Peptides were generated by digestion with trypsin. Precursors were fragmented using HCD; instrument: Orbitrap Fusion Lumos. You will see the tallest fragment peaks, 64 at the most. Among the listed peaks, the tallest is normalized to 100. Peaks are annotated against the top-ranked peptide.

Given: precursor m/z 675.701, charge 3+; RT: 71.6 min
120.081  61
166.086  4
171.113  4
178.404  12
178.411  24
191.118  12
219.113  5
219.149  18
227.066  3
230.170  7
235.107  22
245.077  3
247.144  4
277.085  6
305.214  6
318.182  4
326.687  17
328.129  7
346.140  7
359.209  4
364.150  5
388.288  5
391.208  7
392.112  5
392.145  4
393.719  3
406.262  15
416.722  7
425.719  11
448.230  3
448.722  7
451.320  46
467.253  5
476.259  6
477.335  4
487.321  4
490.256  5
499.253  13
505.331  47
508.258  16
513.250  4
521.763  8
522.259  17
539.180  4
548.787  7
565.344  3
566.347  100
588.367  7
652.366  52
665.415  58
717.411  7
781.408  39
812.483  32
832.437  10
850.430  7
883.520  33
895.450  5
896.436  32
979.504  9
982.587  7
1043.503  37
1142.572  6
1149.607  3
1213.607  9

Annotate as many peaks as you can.
- y1 +K[TMTpro], 451.320
- y2 +D, 566.347
- y3 +V, 665.415
- y4 +F, 812.483
- y5 +A, 883.520
- y6 +V, 982.587
- b1 +[TMTpro]-T, 406.262
- b2 +V, 505.331
- b3 +M[Oxidation], 652.366
- b4 +E, 781.408
- b5 +N[Deamidated], 896.436
- b6 +F, 1043.503
- b7 +V, 1142.572
- b8 +A, 1213.607
- b2-H2O, 487.321
- b3-CH4SO, 588.367
- b4-CH4SO, 717.411
- b5-CH4SO, 832.437
- b6-CH4SO, 979.504
- b8-CH4SO, 1149.607
- a2, 477.335
- internal-VA, 171.113
- internal-AF-CO, 191.118
- internal-AF, 219.113
- internal-FV-CO, 219.149
- internal-EN[Deamidated]-H2O, 227.066
- internal-EN[Deamidated], 245.077
- internal-FV, 247.144
- internal-M[Oxidation]E, 277.085
- internal-FVA, 318.182
- internal-M[Oxidation]EN[Deamidated], 392.112
- internal-EN[Deamidated]F, 392.145
- internal-M[Oxidation]EN[Deamidated]F, 539.180
- imm F, 120.081
- intact tag, 305.214

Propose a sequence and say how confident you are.
[TMTpro]-TVM[Oxidation]EN[Deamidated]FVAFVDK[TMTpro], 0.95

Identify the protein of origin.
Albumin (ALB, P02769, Bos taurus), residues 569 to 580.

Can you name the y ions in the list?
y1, y2, y3, y4, y5 and y6.